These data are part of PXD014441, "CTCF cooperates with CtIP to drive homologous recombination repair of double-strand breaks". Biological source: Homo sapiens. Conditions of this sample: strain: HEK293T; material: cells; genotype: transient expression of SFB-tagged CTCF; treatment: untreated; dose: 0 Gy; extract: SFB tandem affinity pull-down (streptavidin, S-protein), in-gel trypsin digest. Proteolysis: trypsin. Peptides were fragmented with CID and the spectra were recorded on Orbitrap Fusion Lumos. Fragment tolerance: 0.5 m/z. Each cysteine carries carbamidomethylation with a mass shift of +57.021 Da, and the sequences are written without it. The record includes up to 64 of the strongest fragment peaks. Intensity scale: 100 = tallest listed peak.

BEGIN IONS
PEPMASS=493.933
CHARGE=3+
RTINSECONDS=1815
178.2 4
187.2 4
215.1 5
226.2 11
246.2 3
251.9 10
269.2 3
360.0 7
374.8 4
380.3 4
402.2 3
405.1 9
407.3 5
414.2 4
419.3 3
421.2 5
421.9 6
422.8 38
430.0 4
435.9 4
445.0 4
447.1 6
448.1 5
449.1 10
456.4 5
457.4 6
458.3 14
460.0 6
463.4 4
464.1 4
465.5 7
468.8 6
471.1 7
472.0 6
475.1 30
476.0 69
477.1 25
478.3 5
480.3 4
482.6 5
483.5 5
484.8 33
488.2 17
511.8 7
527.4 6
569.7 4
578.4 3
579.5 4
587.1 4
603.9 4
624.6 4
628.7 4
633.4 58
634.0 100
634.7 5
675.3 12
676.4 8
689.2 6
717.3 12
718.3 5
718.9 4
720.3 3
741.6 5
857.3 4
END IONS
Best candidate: ETICRVTGGMKVK as its M+1 isotope - about even, 40%
Assigned peaks:
y_2 246.2
y_12(2+) 675.3
y_7 720.3